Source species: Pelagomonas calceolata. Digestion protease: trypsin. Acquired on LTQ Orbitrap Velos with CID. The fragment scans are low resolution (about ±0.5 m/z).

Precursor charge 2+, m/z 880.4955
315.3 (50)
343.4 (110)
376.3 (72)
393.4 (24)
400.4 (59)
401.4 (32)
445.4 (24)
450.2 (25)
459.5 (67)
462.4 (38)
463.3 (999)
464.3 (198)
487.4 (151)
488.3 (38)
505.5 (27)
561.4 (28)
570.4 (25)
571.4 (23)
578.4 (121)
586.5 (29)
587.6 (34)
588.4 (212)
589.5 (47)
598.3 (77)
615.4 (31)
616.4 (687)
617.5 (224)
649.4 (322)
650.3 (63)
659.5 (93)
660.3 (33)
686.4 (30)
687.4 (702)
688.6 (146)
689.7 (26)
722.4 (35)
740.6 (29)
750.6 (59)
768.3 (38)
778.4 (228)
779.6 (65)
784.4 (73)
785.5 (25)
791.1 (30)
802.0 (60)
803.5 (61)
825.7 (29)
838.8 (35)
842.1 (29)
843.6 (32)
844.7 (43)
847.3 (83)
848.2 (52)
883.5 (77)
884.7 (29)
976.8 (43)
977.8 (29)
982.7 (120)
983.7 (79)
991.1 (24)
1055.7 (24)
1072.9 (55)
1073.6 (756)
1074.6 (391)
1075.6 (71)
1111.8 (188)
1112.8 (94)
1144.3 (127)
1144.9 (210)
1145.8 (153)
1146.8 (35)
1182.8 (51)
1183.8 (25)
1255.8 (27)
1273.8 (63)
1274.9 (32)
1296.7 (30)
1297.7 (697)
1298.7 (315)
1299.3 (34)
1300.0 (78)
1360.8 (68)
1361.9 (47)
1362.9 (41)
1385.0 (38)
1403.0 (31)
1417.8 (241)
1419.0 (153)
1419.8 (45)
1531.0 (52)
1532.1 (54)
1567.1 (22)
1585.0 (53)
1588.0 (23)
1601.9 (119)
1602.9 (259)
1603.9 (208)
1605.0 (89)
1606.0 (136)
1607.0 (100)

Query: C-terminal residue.
Lysine (K).

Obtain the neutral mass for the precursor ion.
Result 1758.976 Da; calc: (m/z − 1.00728) × 2.

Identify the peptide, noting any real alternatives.
1) (+229.16)-IGSEAPVVEADSK(+229.16) | very high, 99%

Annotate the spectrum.
376.3 [y(1)+ +K(+229.16)]; 463.3 [y(2)+ +S]; 578.4 [y(3)+ +D]; 649.4 [y(4)+ +A]; 778.4 [y(5)+ +E]; 1073.6 [y(8)+ +PVV]; 1273.8 [y(10)+ +EA]; 1360.8 [y(11)+ +S]; 1417.8 [y(12)+ +G]; 343.4 [b(1)+ +(+229.16)-I]; 400.4 [b(2)+ +G]; 487.4 [b(3)+ +S]; 616.4 [b(4)+ +E]; 687.4 [b(5)+ +A]; 883.5 [b(7)+ +PV]; 982.7 [b(8)+ +V]; 1111.8 [b(9)+ +E]; 1182.8 [b(10)+ +A]; 1297.7 [b(11)+ +D]; 1055.7 [y(8)-H2O+]; 1255.8 [y(10)-H2O+]; 598.3 [b(4)-H2O+]; 315.3 [a(1)+]; 588.4 [a(4)+]; 659.5 [a(5)+]; 464.3 [y(2)+ iso1]; 488.3 [b(3)+ iso1]; 617.5 [b(4)+ iso1]; 650.3 [y(4)+ iso1]; 688.6 [b(5)+ iso1]; 779.6 [y(5)+ iso1]; 884.7 [b(7)+ iso1]; 983.7 [b(8)+ iso1]; 1074.6 [y(8)+ iso1]; 1112.8 [b(9)+ iso1]; 1183.8 [b(10)+ iso1]; 1274.9 [y(10)+ iso1]; 1298.7 [b(11)+ iso1]; 1361.9 [y(11)+ iso1]; 1419.0 [y(12)+ iso1]

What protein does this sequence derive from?
Uncharacterized protein (PCAL00307_LOCUS3241, A0A7S4E3U7), residues 163 to 175; it is shared, with other genes numbering 1.

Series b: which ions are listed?
b1, b2, b3, b4, b5, b7, b8, b9, b10 and b11.